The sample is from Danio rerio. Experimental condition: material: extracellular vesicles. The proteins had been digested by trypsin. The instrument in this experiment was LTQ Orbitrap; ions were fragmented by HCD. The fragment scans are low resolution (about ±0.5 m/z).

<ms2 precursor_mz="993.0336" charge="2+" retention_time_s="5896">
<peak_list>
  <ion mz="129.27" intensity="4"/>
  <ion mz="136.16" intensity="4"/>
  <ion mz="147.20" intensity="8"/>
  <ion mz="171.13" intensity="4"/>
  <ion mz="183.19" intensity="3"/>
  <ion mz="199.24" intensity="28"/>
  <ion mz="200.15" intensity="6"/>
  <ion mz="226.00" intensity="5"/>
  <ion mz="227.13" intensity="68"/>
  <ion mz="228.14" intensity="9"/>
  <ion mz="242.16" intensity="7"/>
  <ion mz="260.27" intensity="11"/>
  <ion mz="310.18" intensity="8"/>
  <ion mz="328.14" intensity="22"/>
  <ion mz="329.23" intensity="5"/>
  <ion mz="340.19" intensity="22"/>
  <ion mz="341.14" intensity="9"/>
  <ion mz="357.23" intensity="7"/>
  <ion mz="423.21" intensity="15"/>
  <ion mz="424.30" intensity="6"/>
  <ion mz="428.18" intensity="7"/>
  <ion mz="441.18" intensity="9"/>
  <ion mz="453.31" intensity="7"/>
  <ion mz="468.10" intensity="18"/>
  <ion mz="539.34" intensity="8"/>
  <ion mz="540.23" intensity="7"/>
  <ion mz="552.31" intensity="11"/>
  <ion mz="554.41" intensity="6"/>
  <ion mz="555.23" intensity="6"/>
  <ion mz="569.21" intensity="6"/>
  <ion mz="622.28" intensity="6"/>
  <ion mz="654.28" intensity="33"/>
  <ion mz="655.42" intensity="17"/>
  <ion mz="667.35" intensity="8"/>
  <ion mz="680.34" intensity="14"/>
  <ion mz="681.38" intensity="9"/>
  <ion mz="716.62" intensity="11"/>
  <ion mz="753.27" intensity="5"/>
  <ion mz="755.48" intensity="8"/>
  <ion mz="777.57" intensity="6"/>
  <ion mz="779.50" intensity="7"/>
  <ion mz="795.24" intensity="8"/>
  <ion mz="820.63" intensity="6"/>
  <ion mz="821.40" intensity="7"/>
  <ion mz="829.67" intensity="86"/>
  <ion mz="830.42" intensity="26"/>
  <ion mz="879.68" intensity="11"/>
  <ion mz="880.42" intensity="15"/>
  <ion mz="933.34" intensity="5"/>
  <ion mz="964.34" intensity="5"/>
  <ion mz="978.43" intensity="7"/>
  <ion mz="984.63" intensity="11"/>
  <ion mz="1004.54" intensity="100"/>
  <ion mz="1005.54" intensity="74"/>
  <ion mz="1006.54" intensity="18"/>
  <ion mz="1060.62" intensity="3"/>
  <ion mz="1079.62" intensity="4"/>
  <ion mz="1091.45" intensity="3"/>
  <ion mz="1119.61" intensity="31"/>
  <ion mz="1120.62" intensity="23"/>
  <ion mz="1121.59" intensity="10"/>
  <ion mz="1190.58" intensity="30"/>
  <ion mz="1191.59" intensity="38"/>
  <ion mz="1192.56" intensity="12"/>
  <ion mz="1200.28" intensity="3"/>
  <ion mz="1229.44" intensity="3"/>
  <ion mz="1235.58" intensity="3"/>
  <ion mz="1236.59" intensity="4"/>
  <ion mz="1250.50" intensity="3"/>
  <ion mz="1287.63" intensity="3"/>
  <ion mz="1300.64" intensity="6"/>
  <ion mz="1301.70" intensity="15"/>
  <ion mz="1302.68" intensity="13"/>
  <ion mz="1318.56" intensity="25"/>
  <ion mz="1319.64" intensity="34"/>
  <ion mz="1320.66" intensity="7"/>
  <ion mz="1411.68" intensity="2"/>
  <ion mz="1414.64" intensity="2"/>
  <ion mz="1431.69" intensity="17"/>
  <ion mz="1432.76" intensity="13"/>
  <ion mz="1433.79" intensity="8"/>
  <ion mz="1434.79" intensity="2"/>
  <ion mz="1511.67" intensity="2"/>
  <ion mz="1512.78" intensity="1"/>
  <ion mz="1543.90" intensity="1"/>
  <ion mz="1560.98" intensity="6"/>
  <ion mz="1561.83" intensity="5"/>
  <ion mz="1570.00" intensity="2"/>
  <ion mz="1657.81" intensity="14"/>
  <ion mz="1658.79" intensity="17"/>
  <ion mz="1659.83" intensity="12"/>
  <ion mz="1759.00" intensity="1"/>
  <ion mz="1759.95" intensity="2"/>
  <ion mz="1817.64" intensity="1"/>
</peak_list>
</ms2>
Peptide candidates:
1. LLTPEIQADPQVQEYLK, almost certain
Modified residues: none
Molecular formula: C90H145N21O29
Precursor mass error: +0.5 ppm
Matched intensity: 60%
Protein: Inactive all-trans-retinol 13,14-reductase (retsatl, B0S6C5)
Taxon: Danio rerio
Precursor neutral mass: 1984.053 Da
Order not fixed by the main ion series: P4-E5, P10-Q11
Peaks accounted for: Imm-Y 136.16; y1 147.20; a2 199.24; b2 227.13; y2-18 242.16; y2 260.27; b3-18 310.18; b3 328.14; y3 423.21; y4 552.31; b5 554.41; b6 667.35; y5 680.34; y12^2 716.62; b7-18 777.57; y6 779.50; b7 795.24; y14^2 829.67; y15^2 880.42; y8 1004.54; y8 iso1 1005.54; b10-18 1060.62; y9 1119.61; y9 iso1 1120.62; y10 1190.58; b12-18 1287.63; y11-18 1300.64; y11-17 1301.70; y11-17 iso1 1302.68; y11 1318.56; y12 1431.69; y12 iso1 1432.76; y14 1657.81; y14 iso1 1658.79